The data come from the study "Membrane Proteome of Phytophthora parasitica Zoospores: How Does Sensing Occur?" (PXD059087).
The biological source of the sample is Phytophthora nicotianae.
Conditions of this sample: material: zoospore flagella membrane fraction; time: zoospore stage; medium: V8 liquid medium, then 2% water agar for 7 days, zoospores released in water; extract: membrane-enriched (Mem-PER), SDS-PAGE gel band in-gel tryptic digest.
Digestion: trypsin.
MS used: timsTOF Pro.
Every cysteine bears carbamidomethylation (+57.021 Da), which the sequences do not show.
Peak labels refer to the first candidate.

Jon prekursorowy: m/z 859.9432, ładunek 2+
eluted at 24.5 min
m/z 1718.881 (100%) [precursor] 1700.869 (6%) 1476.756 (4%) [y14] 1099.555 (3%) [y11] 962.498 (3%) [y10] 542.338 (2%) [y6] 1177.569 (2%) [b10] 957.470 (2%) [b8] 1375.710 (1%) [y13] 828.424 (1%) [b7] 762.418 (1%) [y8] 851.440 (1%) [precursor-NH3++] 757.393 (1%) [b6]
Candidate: EITYLHAEGYPGGALK
How sure: 90%
Molecular formula: C79H119N19O24; Calculated monoisotopic mass: 1717.8675 Da; Mass error: +2.5 ppm; Bonds covered: 7 of 15; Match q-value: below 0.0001; Stretches of unproven order: E1-I2, Y4-L5, G9-Y10, P11-K16